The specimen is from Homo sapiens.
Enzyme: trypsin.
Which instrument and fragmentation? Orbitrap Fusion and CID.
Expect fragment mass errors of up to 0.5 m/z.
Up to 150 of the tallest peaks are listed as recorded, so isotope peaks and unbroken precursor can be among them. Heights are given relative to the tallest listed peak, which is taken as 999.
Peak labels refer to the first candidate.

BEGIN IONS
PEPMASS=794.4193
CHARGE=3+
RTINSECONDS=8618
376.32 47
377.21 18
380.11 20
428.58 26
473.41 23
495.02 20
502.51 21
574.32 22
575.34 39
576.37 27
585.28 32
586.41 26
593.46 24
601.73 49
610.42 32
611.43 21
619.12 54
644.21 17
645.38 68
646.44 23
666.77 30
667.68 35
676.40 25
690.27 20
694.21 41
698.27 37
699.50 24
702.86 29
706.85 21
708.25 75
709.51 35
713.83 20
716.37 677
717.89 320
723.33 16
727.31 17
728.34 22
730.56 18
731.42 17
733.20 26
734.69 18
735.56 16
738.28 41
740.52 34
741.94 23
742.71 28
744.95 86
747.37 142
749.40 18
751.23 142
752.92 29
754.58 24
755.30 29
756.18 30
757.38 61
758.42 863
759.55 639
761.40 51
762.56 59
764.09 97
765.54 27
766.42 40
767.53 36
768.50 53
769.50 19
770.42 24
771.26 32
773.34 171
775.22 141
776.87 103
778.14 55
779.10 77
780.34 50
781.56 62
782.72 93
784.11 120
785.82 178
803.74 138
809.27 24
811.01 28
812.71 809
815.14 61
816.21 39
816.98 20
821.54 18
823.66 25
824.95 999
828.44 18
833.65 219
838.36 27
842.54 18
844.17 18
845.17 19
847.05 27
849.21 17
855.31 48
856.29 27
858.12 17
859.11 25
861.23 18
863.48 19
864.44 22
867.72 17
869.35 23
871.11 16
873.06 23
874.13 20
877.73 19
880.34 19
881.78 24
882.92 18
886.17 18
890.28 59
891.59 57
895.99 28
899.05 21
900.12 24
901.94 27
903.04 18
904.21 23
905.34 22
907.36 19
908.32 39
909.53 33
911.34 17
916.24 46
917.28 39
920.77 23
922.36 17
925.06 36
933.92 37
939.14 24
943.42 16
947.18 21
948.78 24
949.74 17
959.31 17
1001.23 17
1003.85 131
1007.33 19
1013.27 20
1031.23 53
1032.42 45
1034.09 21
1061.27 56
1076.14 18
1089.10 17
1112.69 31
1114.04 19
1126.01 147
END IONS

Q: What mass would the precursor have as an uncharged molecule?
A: Using (m/z − 1.00728) × 3, the mass is 2380.236 Da.

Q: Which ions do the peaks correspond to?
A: y6 at 716.37, y14++ at 764.09, y15++ at 812.71, b3 at 574.32, b4 at 645.38, b5 at 758.42, b13++ at 784.11, b14++ at 833.65, b17++ at 1003.85, b19++ at 1126.01, b13-H2O++ at 775.22, y15-H2O++ or y15-NH3++ at 803.74, b4 isotope at 646.44

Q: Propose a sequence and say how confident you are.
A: (tmt)-NTEALPPPTSLDTVPSRDEL
Confidence in the match: 0.99